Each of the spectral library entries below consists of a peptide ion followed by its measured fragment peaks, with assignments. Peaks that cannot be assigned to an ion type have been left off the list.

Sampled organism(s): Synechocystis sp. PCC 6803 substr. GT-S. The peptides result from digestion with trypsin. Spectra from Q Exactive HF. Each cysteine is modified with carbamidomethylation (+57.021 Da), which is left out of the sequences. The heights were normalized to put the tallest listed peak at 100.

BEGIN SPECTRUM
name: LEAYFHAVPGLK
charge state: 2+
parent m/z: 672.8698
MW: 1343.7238
Mass	relative abundance	label
102.055	28	imm E
120.081	47	imm F
147.113	34	y1
215.139	52	a2
243.134	47	b2
314.171	39	b3
414.271	100	y4
551.807	30	y10 2+
721.435	30	y7
868.497	26	y8
931.473	24	b8
END SPECTRUM
Certainty: 99%

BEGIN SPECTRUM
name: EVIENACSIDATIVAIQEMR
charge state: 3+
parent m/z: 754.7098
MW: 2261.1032
Mass	relative abundance	label
175.119	14	y1
201.123	19	a2
229.118	20	b2
243.134	8	internal IE
306.160	14	y2
324.194	9	b3-H2O
435.203	11	y3
563.261	24	y4
638.310	11	b6-H2O
676.345	45	y5
747.382	82	y6
846.450	100	y7
903.390	7	b8
959.532	18	y8
1060.591	11	y9
1246.649	8	y11
1285.569	15	b12-H2O
END SPECTRUM
Certainty: 99%

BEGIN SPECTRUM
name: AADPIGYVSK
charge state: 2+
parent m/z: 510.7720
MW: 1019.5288
Mass	relative abundance	label
72.081	74	imm V
84.081	15	imm K-NH3
86.097	96	imm L/I
115.087	68	a2
129.102	17	y1-H2O
136.075	32	imm Y
143.081	100	b2
147.113	16	y1
213.087	16	internal DP
234.145	16	y2
258.108	49	b3
382.221	90	y7 2+
439.734	15	y8 2+
553.298	65	y5
666.380	20	y6
763.435	93	y7
878.459	30	y8
END SPECTRUM
Certainty: 99%

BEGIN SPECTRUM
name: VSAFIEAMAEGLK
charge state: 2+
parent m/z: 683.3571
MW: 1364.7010
Mass	relative abundance	label
102.055	24	imm E
120.081	32	imm F
159.113	24	a2
169.097	35	b2-H2O
187.107	27	b2
240.134	70	b3-H2O
258.144	33	b3
306.145	24	internal SAF
317.219	23	y3
377.218	26	a4
405.212	29	b4
674.349	32	prec-H2O 2+
719.375	53	y7
848.418	100	y8
961.504	83	y9
1108.571	35	y10
END SPECTRUM
Certainty: 99%